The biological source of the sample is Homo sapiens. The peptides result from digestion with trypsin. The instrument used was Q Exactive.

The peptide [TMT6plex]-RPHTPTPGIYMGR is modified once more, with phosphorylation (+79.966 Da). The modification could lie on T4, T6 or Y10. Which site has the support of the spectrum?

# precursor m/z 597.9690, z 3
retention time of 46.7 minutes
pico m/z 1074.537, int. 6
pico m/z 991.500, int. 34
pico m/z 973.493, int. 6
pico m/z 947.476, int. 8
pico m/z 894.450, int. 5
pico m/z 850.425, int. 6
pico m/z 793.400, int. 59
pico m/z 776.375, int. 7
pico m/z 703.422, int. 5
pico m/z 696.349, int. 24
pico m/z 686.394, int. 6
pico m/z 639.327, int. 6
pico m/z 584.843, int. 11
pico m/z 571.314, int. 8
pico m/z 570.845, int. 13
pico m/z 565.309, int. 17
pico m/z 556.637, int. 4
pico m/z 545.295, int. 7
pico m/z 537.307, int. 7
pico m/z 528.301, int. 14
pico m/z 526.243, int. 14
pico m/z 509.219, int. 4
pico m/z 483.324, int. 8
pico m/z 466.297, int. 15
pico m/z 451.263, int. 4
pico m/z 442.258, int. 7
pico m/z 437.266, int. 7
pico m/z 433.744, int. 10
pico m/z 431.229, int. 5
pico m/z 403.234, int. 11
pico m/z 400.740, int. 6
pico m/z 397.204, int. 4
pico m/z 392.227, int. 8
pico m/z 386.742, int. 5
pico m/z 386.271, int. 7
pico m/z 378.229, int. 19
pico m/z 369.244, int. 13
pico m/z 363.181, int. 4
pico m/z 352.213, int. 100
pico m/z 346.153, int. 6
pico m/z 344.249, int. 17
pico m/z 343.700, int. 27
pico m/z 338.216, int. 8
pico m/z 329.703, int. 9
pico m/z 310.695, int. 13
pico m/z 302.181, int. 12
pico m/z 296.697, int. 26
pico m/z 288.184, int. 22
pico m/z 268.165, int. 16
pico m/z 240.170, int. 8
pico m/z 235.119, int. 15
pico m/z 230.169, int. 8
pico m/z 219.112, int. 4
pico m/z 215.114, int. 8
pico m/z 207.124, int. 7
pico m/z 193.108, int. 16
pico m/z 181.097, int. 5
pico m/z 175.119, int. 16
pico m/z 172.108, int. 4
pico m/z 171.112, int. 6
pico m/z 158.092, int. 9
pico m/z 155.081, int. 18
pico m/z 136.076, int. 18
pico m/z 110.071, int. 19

The position is T4, as in [TMT6plex]-RPHT[Phospho]PTPGIYMGR. Fits T4, not T6: y8 at 894.450 and y9 at 991.500. What is seen for y6 at 696.349, y7 at 793.400 and y9 at 991.500 fits T4 and does not fit Y10.

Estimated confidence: 0.99
Identified fragments: Imm-H (110.07), Imm-Y (136.08), int PG (155.08), y1-17 (158.09), int GI (171.11), y1 (175.12), int PH-28 (207.12), y2-17 (215.11), whole tag (230.17), int PH (235.12), int PGI (268.17), b3-17^2 (302.18), b3^2 (310.70), y3-17 (346.15), b4-98^2 (352.21), y3 (363.18), b1 (386.27), y7^2 (397.20), b5-98^2 (400.74), int PGIY (431.23), b6-98^2 (451.26), b2-17 (466.30), b2 (483.32), y4-17 (509.22), y4 (526.24), b8-98^2 (528.30), prec-98^3 (565.31), b9-98^2 (584.84), y5 (639.33), y6 (696.35), b4-98 (703.42), y7-17 (776.38), y7 (793.40), y8 (894.45), y9-18 (973.49), y9 (991.50), y10-98 (1074.54)